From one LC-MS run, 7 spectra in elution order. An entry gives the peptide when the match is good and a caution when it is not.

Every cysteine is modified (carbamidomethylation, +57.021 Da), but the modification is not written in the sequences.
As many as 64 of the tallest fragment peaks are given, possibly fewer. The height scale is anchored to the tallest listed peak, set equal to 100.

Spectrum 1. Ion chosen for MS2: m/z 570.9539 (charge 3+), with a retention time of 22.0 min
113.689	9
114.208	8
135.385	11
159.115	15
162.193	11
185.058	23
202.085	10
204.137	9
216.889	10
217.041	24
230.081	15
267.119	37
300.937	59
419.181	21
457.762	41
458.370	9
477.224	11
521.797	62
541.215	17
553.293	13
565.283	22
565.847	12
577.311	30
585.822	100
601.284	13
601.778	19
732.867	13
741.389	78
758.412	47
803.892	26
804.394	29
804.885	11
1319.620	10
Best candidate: no reliable match

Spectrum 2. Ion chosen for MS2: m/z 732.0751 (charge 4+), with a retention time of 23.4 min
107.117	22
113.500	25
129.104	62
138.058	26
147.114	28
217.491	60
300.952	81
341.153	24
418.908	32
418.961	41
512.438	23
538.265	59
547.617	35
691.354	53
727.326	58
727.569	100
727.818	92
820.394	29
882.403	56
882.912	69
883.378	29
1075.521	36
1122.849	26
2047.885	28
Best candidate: none found

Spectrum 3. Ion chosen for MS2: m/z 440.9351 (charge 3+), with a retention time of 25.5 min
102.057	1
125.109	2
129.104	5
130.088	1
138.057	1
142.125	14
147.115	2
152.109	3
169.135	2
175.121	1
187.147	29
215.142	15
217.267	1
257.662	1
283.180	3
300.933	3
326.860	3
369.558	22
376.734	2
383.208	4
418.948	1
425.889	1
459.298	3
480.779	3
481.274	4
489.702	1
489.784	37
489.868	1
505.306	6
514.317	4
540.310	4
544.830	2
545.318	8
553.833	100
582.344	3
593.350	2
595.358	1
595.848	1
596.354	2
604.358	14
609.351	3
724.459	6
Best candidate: ITPERPLPNRK
Probability correct: 98%
Molecular formula: C58H101N19O16
Bonds covered: 6 of 10
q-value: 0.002
Protein's organism: Carnobacterium divergens
Marked peaks:
102.057	1	imm. E
125.109	2	unassigned
129.104	5	y1-H2O
130.088	1	y1-NH3
138.057	1	unassigned
142.125	14	unassigned
147.115	2	y1
152.109	3	unassigned
169.135	2	unassigned
175.121	1	unassigned
187.147	29	a2
215.142	15	b2
217.267	1	unassigned
257.662	1	y4++
283.180	3	unassigned
300.933	3	unassigned
326.860	3	unassigned
369.558	22	y9+++
376.734	2	unassigned
383.208	4	int PER
418.948	1	unassigned
425.889	1	unassigned
459.298	3	unassigned
480.779	3	unassigned
481.274	4	unassigned
489.702	1	unassigned
489.784	37	unassigned
489.868	1	unassigned
505.306	6	y8++
514.317	4	y4
540.310	4	unassigned
544.830	2	y9-H2O++
545.318	8	y9-NH3++
553.833	100	y9++
582.344	3	unassigned
593.350	2	int PERPL
595.358	1	y10-H2O++
595.848	1	y10-NH3++
596.354	2	unassigned
604.358	14	y10++
609.351	3	unassigned
724.459	6	y6

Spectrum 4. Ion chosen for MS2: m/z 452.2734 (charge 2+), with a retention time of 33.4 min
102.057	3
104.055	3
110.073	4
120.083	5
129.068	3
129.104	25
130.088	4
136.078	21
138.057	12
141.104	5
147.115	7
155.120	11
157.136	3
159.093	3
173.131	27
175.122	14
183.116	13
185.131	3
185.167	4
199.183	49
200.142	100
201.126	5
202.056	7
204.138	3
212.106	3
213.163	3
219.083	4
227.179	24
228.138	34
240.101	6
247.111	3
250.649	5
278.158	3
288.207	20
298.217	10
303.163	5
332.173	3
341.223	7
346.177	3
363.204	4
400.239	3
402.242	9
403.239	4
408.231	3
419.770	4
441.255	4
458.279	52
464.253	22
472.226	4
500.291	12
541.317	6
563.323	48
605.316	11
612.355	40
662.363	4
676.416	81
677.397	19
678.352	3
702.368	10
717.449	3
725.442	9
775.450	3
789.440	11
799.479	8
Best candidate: NIIVTTSR
Probability correct: 75%
Marked peaks:
102.057	3	unassigned
104.055	3	unassigned
110.073	4	unassigned
120.083	5	unassigned
129.068	3	unassigned
129.104	25	unassigned
130.088	4	unassigned
136.078	21	unassigned
138.057	12	unassigned
141.104	5	unassigned
147.115	7	unassigned
155.120	11	unassigned
157.136	3	unassigned
159.093	3	unassigned
173.131	27	unassigned
175.122	14	y1
183.116	13	unassigned
185.131	3	unassigned
185.167	4	unassigned
199.183	49	unassigned
200.142	100	a2
201.126	5	unassigned
202.056	7	unassigned
204.138	3	unassigned
212.106	3	unassigned
213.163	3	unassigned
219.083	4	unassigned
227.179	24	unassigned
228.138	34	b2
240.101	6	unassigned
247.111	3	unassigned
250.649	5	unassigned
278.158	3	unassigned
288.207	20	unassigned
298.217	10	unassigned
303.163	5	unassigned
332.173	3	unassigned
341.223	7	b3
346.177	3	y3-NH3
363.204	4	y3
400.239	3	unassigned
402.242	9	unassigned
403.239	4	unassigned
408.231	3	unassigned
419.770	4	unassigned
441.255	4	unassigned
458.279	52	unassigned
464.253	22	y4
472.226	4	unassigned
500.291	12	unassigned
541.317	6	unassigned
563.323	48	y5
605.316	11	unassigned
612.355	40	unassigned
662.363	4	unassigned
676.416	81	unassigned
677.397	19	unassigned
678.352	3	unassigned
702.368	10	unassigned
717.449	3	unassigned
725.442	9	unassigned
775.450	3	unassigned
789.440	11	unassigned
799.479	8	unassigned

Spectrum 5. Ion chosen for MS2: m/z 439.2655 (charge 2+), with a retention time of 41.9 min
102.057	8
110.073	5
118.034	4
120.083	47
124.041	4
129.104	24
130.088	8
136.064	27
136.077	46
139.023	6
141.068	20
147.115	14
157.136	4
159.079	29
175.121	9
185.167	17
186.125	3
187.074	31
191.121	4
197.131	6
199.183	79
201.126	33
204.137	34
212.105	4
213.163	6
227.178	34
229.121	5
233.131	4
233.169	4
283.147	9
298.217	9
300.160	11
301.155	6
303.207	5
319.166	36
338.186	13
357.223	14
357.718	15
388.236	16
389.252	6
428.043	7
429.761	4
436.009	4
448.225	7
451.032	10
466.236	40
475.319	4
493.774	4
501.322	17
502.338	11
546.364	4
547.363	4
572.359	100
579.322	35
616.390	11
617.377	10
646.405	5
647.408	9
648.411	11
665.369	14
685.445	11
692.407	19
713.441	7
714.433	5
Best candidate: GKDFILGK
Probability correct: 70%
Marked peaks:
102.057	8	unassigned
110.073	5	unassigned
118.034	4	unassigned
120.083	47	imm. F
124.041	4	unassigned
129.104	24	y1-H2O
130.088	8	y1-NH3
136.064	27	unassigned
136.077	46	unassigned
139.023	6	unassigned
141.068	20	unassigned
147.115	14	y1
157.136	4	unassigned
159.079	29	unassigned
175.121	9	unassigned
185.167	17	unassigned
186.125	3	b2
187.074	31	unassigned
191.121	4	unassigned
197.131	6	unassigned
199.183	79	unassigned
201.126	33	unassigned
204.137	34	y2
212.105	4	unassigned
213.163	6	unassigned
227.178	34	unassigned
229.121	5	unassigned
233.131	4	unassigned
233.169	4	unassigned
283.147	9	b3-H2O
298.217	9	unassigned
300.160	11	unassigned
301.155	6	b3
303.207	5	unassigned
319.166	36	unassigned
338.186	13	unassigned
357.223	14	unassigned
357.718	15	unassigned
388.236	16	unassigned
389.252	6	unassigned
428.043	7	unassigned
429.761	4	unassigned
436.009	4	unassigned
448.225	7	b4
451.032	10	unassigned
466.236	40	unassigned
475.319	4	unassigned
493.774	4	unassigned
501.322	17	unassigned
502.338	11	unassigned
546.364	4	unassigned
547.363	4	unassigned
572.359	100	unassigned
579.322	35	unassigned
616.390	11	unassigned
617.377	10	unassigned
646.405	5	unassigned
647.408	9	unassigned
648.411	11	unassigned
665.369	14	unassigned
685.445	11	unassigned
692.407	19	y6
713.441	7	unassigned
714.433	5	unassigned

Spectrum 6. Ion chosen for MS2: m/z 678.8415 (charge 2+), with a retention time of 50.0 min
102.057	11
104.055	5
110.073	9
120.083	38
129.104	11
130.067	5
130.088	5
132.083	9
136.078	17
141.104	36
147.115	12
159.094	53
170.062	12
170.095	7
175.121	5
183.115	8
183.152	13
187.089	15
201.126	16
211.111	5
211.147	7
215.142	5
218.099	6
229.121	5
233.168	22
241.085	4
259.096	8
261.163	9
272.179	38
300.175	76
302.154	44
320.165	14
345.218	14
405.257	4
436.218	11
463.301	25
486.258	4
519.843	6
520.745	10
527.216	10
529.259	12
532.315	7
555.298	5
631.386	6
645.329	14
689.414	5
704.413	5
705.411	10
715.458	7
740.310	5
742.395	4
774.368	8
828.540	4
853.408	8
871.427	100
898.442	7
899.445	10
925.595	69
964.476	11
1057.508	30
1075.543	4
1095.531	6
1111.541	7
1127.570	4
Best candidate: LWWPEGNEPTK
Probability correct: 90%
Molecular formula: C64H89N15O18
Bonds covered: 6 of 10
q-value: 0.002
Protein's organism: Carnobacterium divergens
Marked peaks:
102.057	11	imm. E
104.055	5	unassigned
110.073	9	unassigned
120.083	38	unassigned
129.104	11	y1-H2O
130.067	5	unassigned
130.088	5	y1-NH3
132.083	9	unassigned
136.078	17	unassigned
141.104	36	unassigned
147.115	12	y1
159.094	53	imm. W
170.062	12	unassigned
170.095	7	unassigned
175.121	5	unassigned
183.115	8	unassigned
183.152	13	unassigned
187.089	15	unassigned
201.126	16	unassigned
211.111	5	unassigned
211.147	7	unassigned
215.142	5	unassigned
218.099	6	unassigned
229.121	5	unassigned
233.168	22	unassigned
241.085	4	unassigned
259.096	8	unassigned
261.163	9	unassigned
272.179	38	a2
300.175	76	b2
302.154	44	unassigned
320.165	14	unassigned
345.218	14	y3
405.257	4	unassigned
436.218	11	y8++
463.301	25	unassigned
486.258	4	b3
519.843	6	unassigned
520.745	10	y9-NH3++
527.216	10	int PEGNE
529.259	12	y9++
532.315	7	unassigned
555.298	5	unassigned
631.386	6	unassigned
645.329	14	y6
689.414	5	unassigned
704.413	5	unassigned
705.411	10	unassigned
715.458	7	unassigned
740.310	5	unassigned
742.395	4	unassigned
774.368	8	y7
828.540	4	unassigned
853.408	8	unassigned
871.427	100	y8
898.442	7	unassigned
899.445	10	unassigned
925.595	69	unassigned
964.476	11	unassigned
1057.508	30	y9
1075.543	4	unassigned
1095.531	6	unassigned
1111.541	7	unassigned
1127.570	4	unassigned
Likely co-fragmented peptide: ATFLPLTTIKPR, 2+, precursor 679.42. Ions: 175.121 (y1) | 320.165 (b3) | 715.458 (y6) | 828.540 (y7) | 925.595 (y8)

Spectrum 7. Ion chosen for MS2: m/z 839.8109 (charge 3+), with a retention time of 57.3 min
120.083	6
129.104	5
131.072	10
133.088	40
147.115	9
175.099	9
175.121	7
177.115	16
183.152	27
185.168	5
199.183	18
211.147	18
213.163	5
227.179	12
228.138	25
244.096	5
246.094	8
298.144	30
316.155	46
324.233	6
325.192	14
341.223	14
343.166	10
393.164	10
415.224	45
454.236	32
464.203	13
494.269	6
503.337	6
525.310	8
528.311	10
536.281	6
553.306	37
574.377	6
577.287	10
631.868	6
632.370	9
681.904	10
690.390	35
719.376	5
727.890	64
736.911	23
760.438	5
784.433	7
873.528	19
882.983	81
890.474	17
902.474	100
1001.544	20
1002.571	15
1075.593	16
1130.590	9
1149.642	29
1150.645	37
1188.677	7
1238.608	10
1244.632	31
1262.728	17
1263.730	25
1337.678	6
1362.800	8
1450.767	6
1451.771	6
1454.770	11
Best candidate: no reliable match

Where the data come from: Experimental condition: material: bacterial cells; medium: meat simulation medium; time: exponential growth phase. The peptides come from proteins digested with trypsin. Peptides were fragmented with HCD and the spectra were recorded on Q Exactive HF-X.